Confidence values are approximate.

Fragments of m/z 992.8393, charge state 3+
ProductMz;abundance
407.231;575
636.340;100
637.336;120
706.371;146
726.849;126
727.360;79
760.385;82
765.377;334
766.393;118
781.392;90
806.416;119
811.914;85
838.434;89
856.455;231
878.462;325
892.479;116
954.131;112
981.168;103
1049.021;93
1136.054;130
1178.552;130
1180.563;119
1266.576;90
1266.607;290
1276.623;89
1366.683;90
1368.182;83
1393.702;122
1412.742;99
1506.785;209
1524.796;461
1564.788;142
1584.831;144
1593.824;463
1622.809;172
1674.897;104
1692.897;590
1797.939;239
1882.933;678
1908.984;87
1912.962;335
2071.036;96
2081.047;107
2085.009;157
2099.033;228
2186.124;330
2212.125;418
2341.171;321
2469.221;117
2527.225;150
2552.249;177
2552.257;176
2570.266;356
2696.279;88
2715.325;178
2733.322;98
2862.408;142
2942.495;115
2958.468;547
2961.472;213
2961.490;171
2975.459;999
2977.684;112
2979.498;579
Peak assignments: y3 +YPK = 407.231, y5 +QT = 636.340, y6 +E = 765.377, y7 +I = 878.462, y10 +SDW = 1266.607, y12^2 +SV = 726.849, y14 +GI = 1622.809, y14^2 = 811.914, y16 +PY = 1882.933, y18 +TT = 2085.009, y20^2 +SV = 1136.054, b6 = 706.371, b8 +SV = 892.479, b14 = 1524.796, b15^2 +S = 806.416, b17 +VS = 1797.939, b18 +D = 1912.962, b19 +W = 2099.033, b20 +I = 2212.125, b21 +E = 2341.171, b22 +Q = 2469.221, b23 +T = 2570.266, b24 +Y = 2733.322, b13-H2O = 1393.702, b14-H2O = 1506.785, b15-H2O = 1593.824, b16-H2O = 1692.897, b19-H2O = 2081.047, b23-H2O = 2552.257, b23-H2O^2 = 1276.623, b24-H2O = 2715.325, a19 = 2071.036
Rank 1: SKVDYLSVTTPYGISVSDWIEQTYPK
Assignment confidence: 0.99
Lower-ranked matches: none in contention
Mods: none; Theoretical neutral mass: 2975.4804 Da; Error: +5.3 ppm; Bonds covered: 15 of 25; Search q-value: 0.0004; Source protein: Capsid and scaffold protein (A0A6M4B771); Residues: 268-293; Cleavage: one end was not made by the enzyme; Residues the ladder does not order: S1-L6, S7-V8, P11-Y12, G13-I14, P25-K26

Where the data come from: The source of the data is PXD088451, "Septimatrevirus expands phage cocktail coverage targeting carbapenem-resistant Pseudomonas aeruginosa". The peptides result from digestion with trypsin. MS instrument: timsTOF HT.